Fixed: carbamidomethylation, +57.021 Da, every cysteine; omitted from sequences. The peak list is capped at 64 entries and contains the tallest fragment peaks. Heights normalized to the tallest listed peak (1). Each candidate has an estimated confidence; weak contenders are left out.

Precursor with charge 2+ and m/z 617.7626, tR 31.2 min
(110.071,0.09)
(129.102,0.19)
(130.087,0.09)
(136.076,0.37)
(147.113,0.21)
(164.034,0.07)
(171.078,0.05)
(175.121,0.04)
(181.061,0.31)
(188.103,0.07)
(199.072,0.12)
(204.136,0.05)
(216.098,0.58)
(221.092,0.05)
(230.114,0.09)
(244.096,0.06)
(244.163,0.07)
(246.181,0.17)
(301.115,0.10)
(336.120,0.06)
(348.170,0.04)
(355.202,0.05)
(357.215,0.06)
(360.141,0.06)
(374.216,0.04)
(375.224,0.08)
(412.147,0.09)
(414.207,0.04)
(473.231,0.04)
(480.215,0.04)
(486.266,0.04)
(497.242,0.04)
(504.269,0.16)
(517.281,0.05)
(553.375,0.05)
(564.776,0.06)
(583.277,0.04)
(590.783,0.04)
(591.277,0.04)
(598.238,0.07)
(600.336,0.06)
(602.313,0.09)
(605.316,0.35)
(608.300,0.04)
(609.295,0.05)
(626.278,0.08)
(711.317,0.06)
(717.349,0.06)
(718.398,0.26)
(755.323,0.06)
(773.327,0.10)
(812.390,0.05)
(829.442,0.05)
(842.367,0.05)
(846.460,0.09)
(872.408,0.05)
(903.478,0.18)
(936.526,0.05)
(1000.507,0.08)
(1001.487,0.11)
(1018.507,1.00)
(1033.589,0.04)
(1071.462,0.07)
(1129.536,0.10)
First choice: YGDSTLCAHPN
Confidence: 80%
Interpreted peaks: y(2) = 230.11, y(5) = 598.24, y(6) = 711.32, y(10) = 1071.46, b(2) = 221.09, b(3) = 336.12, Imm-H = 110.07, Imm-Y = 136.08

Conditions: Sampled organism(s): Danio rerio. Zebrafish carrying CRISPR knockout alleles of naa80, the actin N-terminal acetyltransferase, were used to test whether Naa80 acetylates actins in vivo. Skeletal muscle, heart and gut from wild-type, heterozygous and homozygous (two allele) adult fish were analysed by shotgun proteomics to read actin N-terminal acetylation status. Recorded for this sample: material: gut; genotype: wild type. Proteins were subjected to digestion with trypsin. Measured on Orbitrap Exploris 480 (HCD).